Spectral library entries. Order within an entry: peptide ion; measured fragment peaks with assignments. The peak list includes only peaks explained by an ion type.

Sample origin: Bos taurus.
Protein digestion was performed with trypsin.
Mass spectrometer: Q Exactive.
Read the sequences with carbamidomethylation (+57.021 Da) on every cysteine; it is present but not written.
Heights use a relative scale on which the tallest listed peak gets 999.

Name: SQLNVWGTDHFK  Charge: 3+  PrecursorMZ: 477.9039
110.071	119	imm. H
120.081	244	imm. F
129.102	999	y1-H2O
130.086	93	y1-NH3
147.112	159	y1
159.091	588	imm. W
216.097	295	b2
276.170	149	y2-H2O
294.180	61	y2
411.161	114	GTDH internal
431.239	132	y3
546.263	55	y4
686.324	91	y6-H2O
704.334	343	y6
890.413	195	y7
Confidence: 0.99